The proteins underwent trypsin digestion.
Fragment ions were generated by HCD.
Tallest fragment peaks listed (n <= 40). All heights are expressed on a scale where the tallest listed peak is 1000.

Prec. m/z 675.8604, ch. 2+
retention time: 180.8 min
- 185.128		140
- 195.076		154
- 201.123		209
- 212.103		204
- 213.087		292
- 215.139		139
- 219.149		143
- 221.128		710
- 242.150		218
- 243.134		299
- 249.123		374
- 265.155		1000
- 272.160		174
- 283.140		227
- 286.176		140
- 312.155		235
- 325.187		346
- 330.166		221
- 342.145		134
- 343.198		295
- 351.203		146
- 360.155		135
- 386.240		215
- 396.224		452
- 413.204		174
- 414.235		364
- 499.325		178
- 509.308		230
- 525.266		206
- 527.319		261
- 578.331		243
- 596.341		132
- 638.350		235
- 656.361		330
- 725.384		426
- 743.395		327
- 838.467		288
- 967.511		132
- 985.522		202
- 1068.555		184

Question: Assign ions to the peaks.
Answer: y2 (265.155), b3 (242.150), b4 (343.198), b5 (414.235), b6 (527.319), b7 (656.361), b8 (743.395), b10 (985.522), b4-H2O (325.187), b5-H2O (396.224), b6-H2O (509.308), b7-H2O (638.350), b8-H2O (725.384), b9-H2O (838.467), b10-H2O (967.511), b11-H2O (1068.555), a5 (386.240), a6 (499.325), internal-AL (185.128), internal-SI (201.123), internal-LT (215.139), internal-TF-CO (221.128), internal-LE (243.134), internal-TF (249.123), internal-GLT (272.160), internal-LTA (286.176), internal-LES-H2O (312.155), internal-LES (330.166)

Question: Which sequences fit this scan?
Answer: {"AGLTALESIETFV": "99%"}

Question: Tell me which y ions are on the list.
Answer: y2.